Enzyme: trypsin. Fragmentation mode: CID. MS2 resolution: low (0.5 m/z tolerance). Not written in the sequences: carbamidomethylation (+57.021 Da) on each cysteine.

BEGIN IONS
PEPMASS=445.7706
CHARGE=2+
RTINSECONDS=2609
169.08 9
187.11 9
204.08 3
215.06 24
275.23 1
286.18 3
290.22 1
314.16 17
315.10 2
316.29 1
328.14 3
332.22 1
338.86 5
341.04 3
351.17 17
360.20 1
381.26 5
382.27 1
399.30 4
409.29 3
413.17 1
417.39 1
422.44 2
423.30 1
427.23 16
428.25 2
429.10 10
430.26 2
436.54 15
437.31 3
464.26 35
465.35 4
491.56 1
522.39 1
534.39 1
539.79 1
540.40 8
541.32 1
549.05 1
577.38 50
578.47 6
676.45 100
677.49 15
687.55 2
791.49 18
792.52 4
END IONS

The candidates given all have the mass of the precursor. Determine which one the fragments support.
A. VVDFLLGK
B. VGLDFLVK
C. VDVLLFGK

Option: C; peptide: VDVLLFGK. Looking at matched b and y ions, we get 6 for A, 1 for B and 12 for C.

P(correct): 99%
Labelled peaks: 676.45 y6; 577.38 y5; 464.26 y4; 215.06 b2; 791.49 y7; 314.16 b3; 351.17 y3; 427.23 b4; 436.54 precursor-18^2+; 677.49 y6 iso1; 187.11 a2 or y2-17; 540.40 b5; 578.47 y5 iso1; 338.86 y6^2+; 792.52 y7 iso1; 465.35 y4 iso1; 399.30 a4; 409.29 b4-18; 286.18 a3; 204.08 y2; 687.55 b6; 428.25 b4 iso1; 541.32 b5 iso1